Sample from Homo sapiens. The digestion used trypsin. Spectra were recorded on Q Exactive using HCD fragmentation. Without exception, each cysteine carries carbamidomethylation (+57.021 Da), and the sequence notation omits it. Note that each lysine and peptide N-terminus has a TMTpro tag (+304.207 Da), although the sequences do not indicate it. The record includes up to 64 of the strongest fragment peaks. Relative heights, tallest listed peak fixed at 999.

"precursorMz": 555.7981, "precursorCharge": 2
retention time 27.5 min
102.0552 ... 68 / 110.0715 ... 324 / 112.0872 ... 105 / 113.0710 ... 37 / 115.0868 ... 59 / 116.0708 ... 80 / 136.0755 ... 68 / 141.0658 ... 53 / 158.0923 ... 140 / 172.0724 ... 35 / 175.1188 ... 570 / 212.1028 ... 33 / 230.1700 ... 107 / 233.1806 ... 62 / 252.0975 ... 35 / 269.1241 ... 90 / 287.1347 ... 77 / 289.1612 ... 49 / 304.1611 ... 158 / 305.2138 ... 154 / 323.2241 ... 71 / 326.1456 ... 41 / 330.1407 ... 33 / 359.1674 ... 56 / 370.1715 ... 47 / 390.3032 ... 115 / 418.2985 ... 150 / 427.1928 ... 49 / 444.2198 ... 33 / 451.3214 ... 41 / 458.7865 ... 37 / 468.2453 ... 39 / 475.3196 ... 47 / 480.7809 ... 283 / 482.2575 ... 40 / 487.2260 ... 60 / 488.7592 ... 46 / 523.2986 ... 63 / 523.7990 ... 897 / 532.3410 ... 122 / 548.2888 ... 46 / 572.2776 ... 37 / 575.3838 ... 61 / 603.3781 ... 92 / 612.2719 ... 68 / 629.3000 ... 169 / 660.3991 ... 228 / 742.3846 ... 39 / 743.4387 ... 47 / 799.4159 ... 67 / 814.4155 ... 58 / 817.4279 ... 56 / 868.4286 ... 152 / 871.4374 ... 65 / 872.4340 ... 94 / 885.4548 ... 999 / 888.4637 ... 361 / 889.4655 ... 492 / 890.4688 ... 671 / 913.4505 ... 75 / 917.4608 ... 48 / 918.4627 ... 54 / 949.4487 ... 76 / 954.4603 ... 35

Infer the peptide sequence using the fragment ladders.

The precursor is at m/z 555.7981, its charge is 2+, and its neutral mass is 1109.582 Da.

The b ladder begins at 1.007 (a proton) and is read from the N-terminus:
b1 418.2985: +417.2912 = L/I with the terminal +304.21
b2 475.3196: +57.0211 = G
b3 532.3410: +57.0214 = G
b4 603.3781: +71.0371 = A
b5 660.3991: +57.0210 = G
The whole peptide (MH+ - H2O) lies 432.18 above the last b ion, matching an unresolved gap

So far the sequence reads LGGAG<gap 432.18>, with masses in place of the unread parts. Mass does not tell L from I, so L stands for either.

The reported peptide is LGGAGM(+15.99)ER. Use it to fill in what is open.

432.18 = M(+15.99)ER (calculated 432.179)
The peptide's calculated mass is 1109.582 Da.

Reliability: 99%
Interpreted peaks:
102.0552 → Imm-E
112.0872 → Imm-R-NH3
158.0923 → y1-NH3
175.1188 → y1
287.1347 → y2-NH3
304.1611 → y2
305.2138 → cleaved tag
390.3032 → a1
418.2985 → b1
444.2198 → y4-CH4SO
475.3196 → b2
523.7990 → p-CH4SO^2+
532.3410 → b3
572.2776 → y6-CH4SO
575.3838 → a4
603.3781 → b4
629.3000 → y7-CH4SO
660.3991 → b5
743.4387 → b6-CH4SO
918.4627 → b7-H2O